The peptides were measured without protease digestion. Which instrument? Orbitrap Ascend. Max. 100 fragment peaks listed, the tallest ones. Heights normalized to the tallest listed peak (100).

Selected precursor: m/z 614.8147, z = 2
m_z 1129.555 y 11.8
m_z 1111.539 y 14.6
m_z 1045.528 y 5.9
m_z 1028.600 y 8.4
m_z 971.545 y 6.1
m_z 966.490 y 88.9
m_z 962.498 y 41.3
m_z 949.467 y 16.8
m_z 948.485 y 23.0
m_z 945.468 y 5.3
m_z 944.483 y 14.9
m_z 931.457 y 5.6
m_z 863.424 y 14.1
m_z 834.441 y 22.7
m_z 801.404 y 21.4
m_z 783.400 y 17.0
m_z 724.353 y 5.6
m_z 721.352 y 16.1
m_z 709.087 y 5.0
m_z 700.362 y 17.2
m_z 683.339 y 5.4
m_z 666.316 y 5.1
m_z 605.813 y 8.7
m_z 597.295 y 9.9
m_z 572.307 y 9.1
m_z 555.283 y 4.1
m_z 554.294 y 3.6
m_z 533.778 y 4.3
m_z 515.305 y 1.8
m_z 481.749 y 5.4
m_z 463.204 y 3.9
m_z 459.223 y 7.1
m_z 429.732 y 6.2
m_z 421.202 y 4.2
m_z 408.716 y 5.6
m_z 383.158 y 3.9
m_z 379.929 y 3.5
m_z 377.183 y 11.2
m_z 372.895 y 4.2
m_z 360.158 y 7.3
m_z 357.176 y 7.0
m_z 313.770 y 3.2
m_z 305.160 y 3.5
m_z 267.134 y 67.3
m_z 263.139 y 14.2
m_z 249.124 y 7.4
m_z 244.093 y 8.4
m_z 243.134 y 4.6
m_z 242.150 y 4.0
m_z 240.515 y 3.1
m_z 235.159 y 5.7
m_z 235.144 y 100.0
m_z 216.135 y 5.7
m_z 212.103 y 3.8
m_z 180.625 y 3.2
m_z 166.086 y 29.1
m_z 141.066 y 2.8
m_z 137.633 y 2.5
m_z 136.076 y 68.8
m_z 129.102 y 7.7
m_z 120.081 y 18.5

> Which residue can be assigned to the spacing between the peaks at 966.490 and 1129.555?
The residue matching the gap of 163.065 is tyrosine (Y), residue mass 163.063.

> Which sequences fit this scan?
VYSKDQLQTF
Confidence in the match: very strong, 99%

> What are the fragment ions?
  120.081 immonium F
  136.076 immonium Y
  166.086 y1
  216.135 internal-SK
  235.144 a2
  242.150 internal-QL
  244.093 internal-DQ
  249.124 y2-H2O
  263.139 b2
  267.134 y2
  357.176 internal-DQL
  377.183 y3-H2O
  408.716 b7-H2O²⁺
  459.223 internal-SKDQ
  481.749 b8²⁺
  605.813 precursor-H2O²⁺
  721.352 b6
  834.441 b7
  944.483 b8-H2O
  945.468 b8-NH3
  948.485 y8-H2O
  949.467 y8-NH3
  962.498 b8
  966.490 y8
  1045.528 b9-H2O
  1111.539 y9-H2O
  1129.555 y9

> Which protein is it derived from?
Beta-centractin (ACTR1B, P42025), residues 93 to 102; it is shared, with other genes numbering 1.

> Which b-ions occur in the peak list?
b2, b6, b7 and b8.

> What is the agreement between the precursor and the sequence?
The calculated m/z comes out at 614.8141, for an error of +1.1 ppm.